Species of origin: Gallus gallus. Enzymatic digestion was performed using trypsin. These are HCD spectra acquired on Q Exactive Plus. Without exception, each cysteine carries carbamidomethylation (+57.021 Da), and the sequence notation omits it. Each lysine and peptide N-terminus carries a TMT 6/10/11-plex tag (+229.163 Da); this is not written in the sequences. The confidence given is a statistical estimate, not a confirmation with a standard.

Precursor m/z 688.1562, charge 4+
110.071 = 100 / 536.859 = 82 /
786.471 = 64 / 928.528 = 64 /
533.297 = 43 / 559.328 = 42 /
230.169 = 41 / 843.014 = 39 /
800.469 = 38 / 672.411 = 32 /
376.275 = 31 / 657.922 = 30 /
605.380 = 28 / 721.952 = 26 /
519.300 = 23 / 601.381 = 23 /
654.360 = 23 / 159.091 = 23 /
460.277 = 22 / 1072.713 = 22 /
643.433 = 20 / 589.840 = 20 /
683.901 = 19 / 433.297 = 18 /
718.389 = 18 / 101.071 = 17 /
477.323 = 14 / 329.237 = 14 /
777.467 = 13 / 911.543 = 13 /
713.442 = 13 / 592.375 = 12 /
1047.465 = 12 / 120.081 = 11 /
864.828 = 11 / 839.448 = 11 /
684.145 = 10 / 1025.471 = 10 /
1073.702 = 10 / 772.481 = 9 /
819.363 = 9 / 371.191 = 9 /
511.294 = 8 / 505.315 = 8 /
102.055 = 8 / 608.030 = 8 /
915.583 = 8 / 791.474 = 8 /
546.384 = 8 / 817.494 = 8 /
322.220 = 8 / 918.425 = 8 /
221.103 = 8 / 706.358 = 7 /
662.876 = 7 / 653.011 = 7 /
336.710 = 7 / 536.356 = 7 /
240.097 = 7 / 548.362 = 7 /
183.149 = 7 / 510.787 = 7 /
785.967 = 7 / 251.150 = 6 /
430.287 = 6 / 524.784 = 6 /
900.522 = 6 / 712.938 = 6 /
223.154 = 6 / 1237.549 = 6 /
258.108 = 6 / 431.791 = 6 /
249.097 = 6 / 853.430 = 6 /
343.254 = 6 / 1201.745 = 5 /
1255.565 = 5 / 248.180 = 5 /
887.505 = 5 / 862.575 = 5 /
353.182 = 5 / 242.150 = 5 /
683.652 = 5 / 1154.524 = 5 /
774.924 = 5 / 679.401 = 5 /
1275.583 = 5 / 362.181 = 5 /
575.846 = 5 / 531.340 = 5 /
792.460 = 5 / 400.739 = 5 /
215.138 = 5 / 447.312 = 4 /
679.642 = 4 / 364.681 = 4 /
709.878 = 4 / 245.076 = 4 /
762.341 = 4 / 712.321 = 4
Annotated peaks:
376.275 y1 +K
505.315 y2 +E
862.575 y3 +K
431.791 y3++
1072.713 y5 +PI
536.859 y5++
1201.745 y6 +E
601.381 y6++
657.922 y7++ +L
721.952 y8++ +Q
786.471 y9++ +E
843.014 y10++ +L
911.543 y11++ +H
608.030 y11+++
343.254 b1 +L
430.287 b2 +S
559.328 b3 +E
672.411 b4 +L
800.469 b5 +Q
928.528 b6 +Q
533.297 b7++ +H
589.840 b8++ +L
654.360 b9++ +E
718.389 b10++ +Q
839.448 b12++ +LE
592.375 y6-H2O++
713.442 y8-NH3++
777.467 y9-H2O++
524.784 b7-NH3++
709.878 b10-NH3++
683.652 parent-H2O++++
683.901 parent-NH3++++
223.154 int(HL-CO)
240.097 int(EQ-H2O)
242.150 int(LQ)
251.150 int(HL)
258.108 int(EQ)
353.182 int(ELQ-H2O)
371.191 int(ELQ)
101.071 immonium Q
102.055 immonium E
110.071 immonium H
230.169 intact tag
Best candidate: LSELQQHLEQLEPIKEK
Probability correct: 0.99
Next best: -
Modifications: only the fixed ones
Mass error: -1.4 ppm
Explained intensity: 66%
Bonds covered: 15 of 16
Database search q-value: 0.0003
Protein's organism: Gallus gallus